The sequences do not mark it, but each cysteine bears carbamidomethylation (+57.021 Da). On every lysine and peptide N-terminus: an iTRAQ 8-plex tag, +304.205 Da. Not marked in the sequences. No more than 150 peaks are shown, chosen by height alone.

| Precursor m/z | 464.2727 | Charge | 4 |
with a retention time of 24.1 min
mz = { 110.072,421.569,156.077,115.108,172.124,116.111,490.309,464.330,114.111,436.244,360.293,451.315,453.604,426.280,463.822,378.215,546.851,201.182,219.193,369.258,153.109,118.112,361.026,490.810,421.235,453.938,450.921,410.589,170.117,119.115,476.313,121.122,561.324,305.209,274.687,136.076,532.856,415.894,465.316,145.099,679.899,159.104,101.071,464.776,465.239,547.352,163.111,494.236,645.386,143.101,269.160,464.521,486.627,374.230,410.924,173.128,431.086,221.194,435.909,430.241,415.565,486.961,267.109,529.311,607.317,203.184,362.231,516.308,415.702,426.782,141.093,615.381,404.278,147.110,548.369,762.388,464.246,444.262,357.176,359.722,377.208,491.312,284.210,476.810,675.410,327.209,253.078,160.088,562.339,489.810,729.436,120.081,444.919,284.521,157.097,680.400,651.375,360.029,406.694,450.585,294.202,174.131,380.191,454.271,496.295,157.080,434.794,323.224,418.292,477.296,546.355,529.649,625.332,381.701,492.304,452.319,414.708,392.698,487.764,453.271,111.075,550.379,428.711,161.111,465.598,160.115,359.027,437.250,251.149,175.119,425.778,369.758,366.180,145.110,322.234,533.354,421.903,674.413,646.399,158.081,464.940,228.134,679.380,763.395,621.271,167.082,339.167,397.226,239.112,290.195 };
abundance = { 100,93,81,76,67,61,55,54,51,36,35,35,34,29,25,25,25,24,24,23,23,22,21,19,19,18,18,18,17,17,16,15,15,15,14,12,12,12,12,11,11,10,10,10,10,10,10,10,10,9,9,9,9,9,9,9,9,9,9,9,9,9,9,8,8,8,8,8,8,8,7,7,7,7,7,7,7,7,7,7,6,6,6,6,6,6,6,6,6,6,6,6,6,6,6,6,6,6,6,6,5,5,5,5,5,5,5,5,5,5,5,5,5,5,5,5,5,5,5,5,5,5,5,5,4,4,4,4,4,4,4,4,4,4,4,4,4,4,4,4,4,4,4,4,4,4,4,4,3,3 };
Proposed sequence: KNQIHEVQIH (prob. 99%)
Modifications: only the fixed ones
Bonds covered: 9 of 9
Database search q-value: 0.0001
Organism: Penaeus vannamei
Measured neutral mass: 1853.062 Da
Residues the ladder does not order: none
Assigned peaks:
y1 +H 156.077
y2 +I 269.160
y5 +EVQ 625.332
y6 +H 762.388
y6 2+ 381.701
b1 2+ +K 369.258
b2 2+ +N 426.280
b3 2+ +Q 490.309
b4 2+ +I 546.851
b5 2+ +H 615.381
b5 3+ 410.589
b6 2+ +E 679.899
b6 3+ 453.604
b7 2+ +V 729.436
b7 3+ 486.627
b8 3+ +Q 529.311
y2-H2O 251.149
y3-NH3 380.191
y5-H2O 607.317
int EVQ-H2O 339.167
int EVQ 357.176
int HEVQ 494.236
Q immonium 101.071
H immonium 110.072
reporter 114.111
reporter 115.108
reporter 116.111
reporter 118.112
reporter 119.115
reporter 121.122
H immonium M+1 111.075
y1 M+1 157.080
b1 2+ M+1 369.758
b5 3+ M+1 410.924
b2 2+ M+1 426.782
b6 3+ M+1 453.938
b6 3+ M+2 454.271
b7 3+ M+1 486.961
b3 2+ M+1 490.810
b3 2+ M+2 491.312
b8 3+ M+1 529.649
b4 2+ M+1 547.352
b6 2+ M+1 680.400
y6 M+1 763.395

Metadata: This one is from Penaeus vannamei. The sample: material: hepatopancreas; treatment: white spot syndrome virus infection; time: 12 h post infection. Enzymatic digestion was performed using trypsin. Acquired on Q Exactive HF.